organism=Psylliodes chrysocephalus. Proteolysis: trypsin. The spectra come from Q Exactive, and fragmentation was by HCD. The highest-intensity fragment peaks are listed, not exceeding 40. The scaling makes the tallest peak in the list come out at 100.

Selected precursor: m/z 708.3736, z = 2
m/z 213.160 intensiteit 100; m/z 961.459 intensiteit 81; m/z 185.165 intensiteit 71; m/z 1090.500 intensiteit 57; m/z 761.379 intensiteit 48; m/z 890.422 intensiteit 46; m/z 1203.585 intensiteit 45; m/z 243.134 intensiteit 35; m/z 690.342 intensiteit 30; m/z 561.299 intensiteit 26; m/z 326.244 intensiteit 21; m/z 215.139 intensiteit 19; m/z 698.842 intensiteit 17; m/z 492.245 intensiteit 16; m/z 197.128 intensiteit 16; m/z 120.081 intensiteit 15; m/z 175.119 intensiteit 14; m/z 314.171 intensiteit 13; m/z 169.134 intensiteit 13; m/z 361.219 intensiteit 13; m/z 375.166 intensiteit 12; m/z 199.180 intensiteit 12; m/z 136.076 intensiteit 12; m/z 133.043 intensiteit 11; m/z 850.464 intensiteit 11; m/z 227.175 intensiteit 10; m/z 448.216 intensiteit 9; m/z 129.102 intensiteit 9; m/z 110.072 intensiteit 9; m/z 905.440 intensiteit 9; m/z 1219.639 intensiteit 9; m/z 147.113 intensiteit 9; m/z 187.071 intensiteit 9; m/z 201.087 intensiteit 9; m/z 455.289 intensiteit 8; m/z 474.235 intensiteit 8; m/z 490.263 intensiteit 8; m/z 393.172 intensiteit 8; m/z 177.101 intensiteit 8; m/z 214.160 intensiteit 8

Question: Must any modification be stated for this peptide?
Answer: No, nothing to report.

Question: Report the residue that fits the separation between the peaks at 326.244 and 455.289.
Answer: The difference is 129.045, which corresponds to glutamate (E), residue mass 129.043.

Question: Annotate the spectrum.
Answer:
175.12: y1 +R
361.22: y3 +SV
490.26: y4 +E
561.30: y5 +A
690.34: y6 +E
761.38: y7 +A
890.42: y8 +E
961.46: y9 +A
1090.50: y10 +E
1203.59: y11 +L
213.16: b2 +VL
326.24: b3 +L
455.29: b4 +E
185.17: a2
199.18: int LL-CO
201.09: int EA
215.14: int LE-CO
227.18: int LL
243.13: int LE
314.17: int LEA

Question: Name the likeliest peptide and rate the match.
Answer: VLLEAEAEAESVR - 0.99